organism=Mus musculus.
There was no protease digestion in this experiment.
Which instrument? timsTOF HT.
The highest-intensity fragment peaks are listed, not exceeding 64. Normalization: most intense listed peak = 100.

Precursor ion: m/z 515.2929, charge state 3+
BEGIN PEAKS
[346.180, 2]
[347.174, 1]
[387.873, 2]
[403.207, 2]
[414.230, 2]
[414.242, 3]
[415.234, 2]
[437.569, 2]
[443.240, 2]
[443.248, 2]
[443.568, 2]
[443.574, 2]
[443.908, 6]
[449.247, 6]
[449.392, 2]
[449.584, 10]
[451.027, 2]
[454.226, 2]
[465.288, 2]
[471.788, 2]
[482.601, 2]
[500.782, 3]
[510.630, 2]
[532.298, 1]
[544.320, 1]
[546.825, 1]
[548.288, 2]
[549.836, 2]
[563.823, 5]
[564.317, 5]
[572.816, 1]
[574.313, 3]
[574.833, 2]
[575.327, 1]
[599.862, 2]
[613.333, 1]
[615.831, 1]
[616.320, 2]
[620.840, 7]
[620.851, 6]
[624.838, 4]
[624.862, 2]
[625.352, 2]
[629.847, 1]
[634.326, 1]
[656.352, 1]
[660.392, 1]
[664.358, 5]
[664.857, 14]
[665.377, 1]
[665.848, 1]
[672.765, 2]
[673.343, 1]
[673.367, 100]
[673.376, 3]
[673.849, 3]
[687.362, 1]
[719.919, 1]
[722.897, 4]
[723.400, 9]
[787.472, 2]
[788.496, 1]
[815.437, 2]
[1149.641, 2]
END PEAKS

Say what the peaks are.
[(346.180, "internal PTF"), (449.247, "y13^3"), (500.782, "y10^2"), (544.320, "b5"), (574.313, "y11^2"), (615.831, "y12-H2O^2"), (616.320, "y12-NH3^2"), (624.838, "y12^2"), (664.358, "y13-H2O^2"), (664.857, "y13-NH3^2"), (673.367, "y13^2"), (719.919, "b14^2"), (722.897, "y14^2"), (815.437, "y8")]

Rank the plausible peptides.
VVPTFGKKKGPNANS [99%]